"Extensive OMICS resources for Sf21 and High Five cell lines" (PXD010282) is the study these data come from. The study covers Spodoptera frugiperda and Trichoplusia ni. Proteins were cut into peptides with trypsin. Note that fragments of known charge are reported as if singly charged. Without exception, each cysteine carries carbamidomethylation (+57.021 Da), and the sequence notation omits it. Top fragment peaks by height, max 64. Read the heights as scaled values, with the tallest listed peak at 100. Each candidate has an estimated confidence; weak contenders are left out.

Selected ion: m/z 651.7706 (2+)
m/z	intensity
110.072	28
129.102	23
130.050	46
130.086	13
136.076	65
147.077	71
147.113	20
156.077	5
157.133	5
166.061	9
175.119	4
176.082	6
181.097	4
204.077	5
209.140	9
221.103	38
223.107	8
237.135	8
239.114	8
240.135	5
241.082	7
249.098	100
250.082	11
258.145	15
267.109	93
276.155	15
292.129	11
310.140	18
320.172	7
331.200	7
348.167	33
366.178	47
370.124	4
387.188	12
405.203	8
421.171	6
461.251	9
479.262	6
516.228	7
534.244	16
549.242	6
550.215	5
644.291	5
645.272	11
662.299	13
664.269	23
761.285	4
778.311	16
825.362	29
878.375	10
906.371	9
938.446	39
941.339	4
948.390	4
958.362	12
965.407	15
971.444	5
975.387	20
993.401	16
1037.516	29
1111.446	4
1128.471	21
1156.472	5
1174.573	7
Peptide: DRYNDNQSYQ (0.99)
PTMs: none | Calculated monoisotopic mass: 1301.5273 Da | Intensity explained: 32% | Bond coverage: 6 of 9 | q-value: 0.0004 | Termini: one end was not made by the enzyme | Order taken from the database: D1-N4
Matched peaks:
147.077 → y1
136.076 → Y immonium
130.050 → y1-NH3
664.269 → b5
1128.471 → a9
975.387 → b8-H2O
310.140 → y2
993.401 → b8
778.311 → b6
965.407 → a8
292.129 → y2-H2O
878.375 → a7
906.371 → b7
549.242 → b4
1156.472 → b9
761.285 → b6-NH3